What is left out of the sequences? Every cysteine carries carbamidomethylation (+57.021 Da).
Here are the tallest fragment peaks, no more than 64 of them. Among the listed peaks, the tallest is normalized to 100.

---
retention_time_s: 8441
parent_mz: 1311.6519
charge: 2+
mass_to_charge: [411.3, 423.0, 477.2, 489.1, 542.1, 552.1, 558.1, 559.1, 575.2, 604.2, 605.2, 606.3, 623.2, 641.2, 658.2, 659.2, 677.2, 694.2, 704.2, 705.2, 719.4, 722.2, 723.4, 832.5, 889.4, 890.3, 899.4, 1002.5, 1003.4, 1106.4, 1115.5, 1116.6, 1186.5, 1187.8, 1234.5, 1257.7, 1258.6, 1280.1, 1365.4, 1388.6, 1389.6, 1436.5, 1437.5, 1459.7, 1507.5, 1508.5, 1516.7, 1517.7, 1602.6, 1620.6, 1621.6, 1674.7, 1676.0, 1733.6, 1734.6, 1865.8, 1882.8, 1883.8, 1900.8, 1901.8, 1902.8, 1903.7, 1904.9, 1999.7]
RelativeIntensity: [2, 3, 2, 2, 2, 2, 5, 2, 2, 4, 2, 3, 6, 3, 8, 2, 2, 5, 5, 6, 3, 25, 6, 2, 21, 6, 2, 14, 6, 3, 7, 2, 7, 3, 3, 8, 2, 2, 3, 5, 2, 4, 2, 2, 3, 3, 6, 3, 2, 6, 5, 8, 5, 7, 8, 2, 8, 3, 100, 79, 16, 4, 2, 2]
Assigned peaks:
m/z 489.1: y(5)
m/z 604.2: y(6) +D
m/z 719.4: y(7) +D
m/z 889.4: y(9) +GL
m/z 1002.5: y(10) +I
m/z 1115.5: y(11) +I
m/z 1186.5: y(12) +A
m/z 1257.7: y(13) +A
m/z 1388.6: y(14) +M
m/z 1459.7: y(15) +A
m/z 1516.7: y(16) +G
m/z 1674.7: y(18) +GT
m/z 1900.8: y(20) +PE
m/z 423.0: b(3) +FM[Oxidation]Q
m/z 552.1: b(4) +E
m/z 623.2: b(5) +A
m/z 722.2: b(6) +V
m/z 1106.4: b(10)
m/z 1234.5: b(12) +GA
m/z 1365.4: b(13) +M
m/z 1436.5: b(14) +A
m/z 1507.5: b(15) +A
m/z 1620.6: b(16) +I
m/z 1733.6: b(17) +I
m/z 704.2: b(6)-H2O
m/z 705.2: b(6)-NH3
m/z 1602.6: b(16)-H2O
m/z 694.2: a(6)
m/z 723.4: b(6) M+1
m/z 890.3: y(9) M+1
m/z 1003.4: y(10) M+1
m/z 1116.6: y(11) M+1
m/z 1258.6: y(13) M+1
m/z 1389.6: y(14) M+1
m/z 1437.5: b(14) M+1
m/z 1508.5: b(15) M+1
m/z 1517.7: y(16) M+1
m/z 1621.6: b(16) M+1
m/z 1734.6: b(17) M+1
m/z 1901.8: y(20) M+1
Assignment: FM[Oxidation]QEAVPEGTGAMAAIIGLDDASIAK - high
Mods: oxidation on M2 | Formula: C113H184N28O39S2 | Precursor mass error: +6.7 ppm | Intensity explained: 82% | Bond coverage: 16 of 25 | Taxon: Escherichia coli

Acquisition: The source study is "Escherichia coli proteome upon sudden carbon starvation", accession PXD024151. The material is from Escherichia coli. The sample: material: cells. Protein cleavage by trypsin. The peptide ions were fragmented by CID; the mass spectrometer was LTQ Orbitrap Elite. MS2 resolution: low (0.5 m/z tolerance).